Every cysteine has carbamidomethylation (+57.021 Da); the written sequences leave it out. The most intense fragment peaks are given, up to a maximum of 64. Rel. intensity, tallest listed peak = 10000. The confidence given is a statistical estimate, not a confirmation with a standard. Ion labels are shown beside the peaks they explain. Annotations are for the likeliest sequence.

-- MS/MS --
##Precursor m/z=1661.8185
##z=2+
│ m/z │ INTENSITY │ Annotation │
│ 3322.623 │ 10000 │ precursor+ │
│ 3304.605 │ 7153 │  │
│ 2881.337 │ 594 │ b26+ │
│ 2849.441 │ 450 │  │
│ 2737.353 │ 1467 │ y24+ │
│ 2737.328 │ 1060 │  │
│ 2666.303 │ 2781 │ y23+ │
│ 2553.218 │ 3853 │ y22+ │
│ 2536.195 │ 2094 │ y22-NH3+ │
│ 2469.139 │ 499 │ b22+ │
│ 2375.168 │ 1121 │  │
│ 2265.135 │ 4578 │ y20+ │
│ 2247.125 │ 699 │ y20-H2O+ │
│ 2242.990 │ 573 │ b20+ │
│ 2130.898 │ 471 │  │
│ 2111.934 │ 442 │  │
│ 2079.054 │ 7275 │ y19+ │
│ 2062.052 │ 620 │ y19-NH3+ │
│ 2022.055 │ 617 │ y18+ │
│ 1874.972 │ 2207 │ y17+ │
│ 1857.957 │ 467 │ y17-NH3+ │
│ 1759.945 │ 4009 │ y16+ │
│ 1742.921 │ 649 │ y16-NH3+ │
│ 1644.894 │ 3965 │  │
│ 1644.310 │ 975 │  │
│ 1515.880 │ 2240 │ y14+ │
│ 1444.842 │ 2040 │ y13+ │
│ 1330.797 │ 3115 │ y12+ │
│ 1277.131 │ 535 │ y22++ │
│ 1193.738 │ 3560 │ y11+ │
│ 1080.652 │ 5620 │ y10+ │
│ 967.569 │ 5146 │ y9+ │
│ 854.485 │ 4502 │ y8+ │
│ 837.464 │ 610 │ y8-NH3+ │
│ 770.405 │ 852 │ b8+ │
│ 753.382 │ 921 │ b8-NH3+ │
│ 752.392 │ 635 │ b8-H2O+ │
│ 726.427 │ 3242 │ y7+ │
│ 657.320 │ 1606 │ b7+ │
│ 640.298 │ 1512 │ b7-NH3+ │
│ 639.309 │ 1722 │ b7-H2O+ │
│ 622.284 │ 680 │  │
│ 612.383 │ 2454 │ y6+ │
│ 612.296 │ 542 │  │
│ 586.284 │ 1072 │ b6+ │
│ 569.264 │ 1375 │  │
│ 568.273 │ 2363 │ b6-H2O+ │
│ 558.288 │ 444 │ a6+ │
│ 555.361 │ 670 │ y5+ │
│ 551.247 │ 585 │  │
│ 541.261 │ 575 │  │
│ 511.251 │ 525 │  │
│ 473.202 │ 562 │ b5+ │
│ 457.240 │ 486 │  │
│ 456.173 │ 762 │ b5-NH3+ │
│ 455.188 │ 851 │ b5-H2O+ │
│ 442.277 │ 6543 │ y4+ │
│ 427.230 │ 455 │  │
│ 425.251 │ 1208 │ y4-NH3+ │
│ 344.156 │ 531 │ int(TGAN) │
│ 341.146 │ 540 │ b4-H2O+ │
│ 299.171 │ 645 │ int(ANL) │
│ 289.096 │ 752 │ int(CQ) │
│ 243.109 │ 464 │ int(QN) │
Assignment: ETGANLAICQWGFDDEANHLLLQNGLPAVR
Conf.: very strong, 99%
Elemental formula: C145H224N42O46S
Backbone bonds with an ion: 20 of 29
Protein: T-complex protein 1 subunit epsilon (Cct5, P80316)
Protein positions: 294-323
Species: Mus musculus
Precursor neutral mass: 3321.622 Da

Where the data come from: Sample: Mus musculus. Recorded for this sample: material: testis; genotype: wild type; extract: PDCD5 immunoprecipitate. The digestion used trypsin. Tandem mass spectra were obtained on Q Exactive Plus. Fragment peaks have been charge-reduced to 1+ wherever their charge could be determined.